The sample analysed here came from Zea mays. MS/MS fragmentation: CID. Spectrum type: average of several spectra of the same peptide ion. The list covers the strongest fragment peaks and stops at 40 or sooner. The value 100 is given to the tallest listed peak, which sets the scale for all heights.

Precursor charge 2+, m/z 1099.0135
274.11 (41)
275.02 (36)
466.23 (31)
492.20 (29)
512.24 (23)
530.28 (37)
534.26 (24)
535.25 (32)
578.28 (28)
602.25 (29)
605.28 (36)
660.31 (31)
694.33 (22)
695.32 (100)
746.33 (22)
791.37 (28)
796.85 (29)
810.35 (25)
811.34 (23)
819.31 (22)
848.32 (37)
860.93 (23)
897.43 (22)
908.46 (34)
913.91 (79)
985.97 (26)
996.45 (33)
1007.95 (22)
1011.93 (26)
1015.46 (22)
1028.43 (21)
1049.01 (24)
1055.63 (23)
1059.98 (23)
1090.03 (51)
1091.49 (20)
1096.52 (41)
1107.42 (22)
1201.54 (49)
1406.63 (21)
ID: GLAEYAWSHSVVSDEVYER
Probability: 0.99
Also possible: nothing close
Modifications: none; Elemental formula: C98H141N25O33; Bonds covered: 10 of 18; Order taken from the database: G1-E4, S10-V11, V12-S13, E15-E18
Marked peaks:
274.11 (41) [int(WS)]
275.02 (36) [none]
466.23 (31) [none]
492.20 (29) [none]
512.24 (23) [none]
530.28 (37) [none]
534.26 (24) [b5+]
535.25 (32) [none]
578.28 (28) [none]
602.25 (29) [none]
605.28 (36) [b6+]
660.31 (31) [y11++]
694.33 (22) [b13++]
695.32 (100) [y5+]
746.33 (22) [none]
791.37 (28) [b7+]
796.85 (29) [y13++]
810.35 (25) [y6+]
811.34 (23) [none]
819.31 (22) [none]
848.32 (37) [none]
860.93 (23) [none]
897.43 (22) [none]
908.46 (34) [none]
913.91 (79) [y15++]
985.97 (26) [none]
996.45 (33) [y8+]
1007.95 (22) [none]
1011.93 (26) [b18++]
1015.46 (22) [b9+]
1028.43 (21) [none]
1049.01 (24) [none]
1055.63 (23) [none]
1059.98 (23) [none]
1090.03 (51) [p-H2O++]
1091.49 (20) [none]
1096.52 (41) [none]
1107.42 (22) [none]
1201.54 (49) [b11+]
1406.63 (21) [y12+]